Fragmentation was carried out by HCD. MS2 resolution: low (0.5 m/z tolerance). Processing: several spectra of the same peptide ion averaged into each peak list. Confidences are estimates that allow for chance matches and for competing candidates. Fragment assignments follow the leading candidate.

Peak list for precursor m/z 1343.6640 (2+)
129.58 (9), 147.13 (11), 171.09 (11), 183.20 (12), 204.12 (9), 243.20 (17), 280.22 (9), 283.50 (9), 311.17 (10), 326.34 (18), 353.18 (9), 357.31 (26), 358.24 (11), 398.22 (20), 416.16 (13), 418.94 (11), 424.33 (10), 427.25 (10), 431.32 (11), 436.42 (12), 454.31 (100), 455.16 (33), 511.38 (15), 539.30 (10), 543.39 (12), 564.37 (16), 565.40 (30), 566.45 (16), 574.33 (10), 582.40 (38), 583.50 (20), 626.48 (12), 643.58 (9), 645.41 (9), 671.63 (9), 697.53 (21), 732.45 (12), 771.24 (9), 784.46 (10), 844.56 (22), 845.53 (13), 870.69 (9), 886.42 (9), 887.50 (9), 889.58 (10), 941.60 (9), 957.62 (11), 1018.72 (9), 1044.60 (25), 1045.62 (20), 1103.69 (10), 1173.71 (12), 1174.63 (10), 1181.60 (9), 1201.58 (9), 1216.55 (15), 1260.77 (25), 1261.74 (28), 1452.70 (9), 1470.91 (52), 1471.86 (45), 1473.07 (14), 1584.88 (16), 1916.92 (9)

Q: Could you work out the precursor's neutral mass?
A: 2685.313 Da, obtained as 2 × (m/z − 1.00728).

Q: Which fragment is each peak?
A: 147.13 y1 +K, 357.31 y3 +PI, 454.31 y4 +P, 582.40 y5 +Q, 697.53 y6 +D, 844.56 y7 +F, 957.62 y8 +L, 1044.60 y9 +S, 1173.71 y10 +E, 1260.77 y11 +S, 1470.91 y13 +PL, 1584.88 y14 +N, 171.09 b2 +LG, 416.16 b5 +ASS, 886.42 b9, 1216.55 b12 +SEN, 243.20 y2-NH3, 436.42 y4-H2O, 564.37 y5-H2O, 565.40 y5-NH3, 311.17 b4-H2O, 398.22 b5-H2O, 511.38 b6-H2O, 626.48 b7-NH3, 455.16 y4 isotope, 845.53 y7 isotope, 1045.62 y9 isotope, 1174.63 y10 isotope, 1471.86 y13 isotope

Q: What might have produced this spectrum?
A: LGASSINQDSENPLSESLFDQPPIK - 99%

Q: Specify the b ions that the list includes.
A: b2, b5, b9 and b12.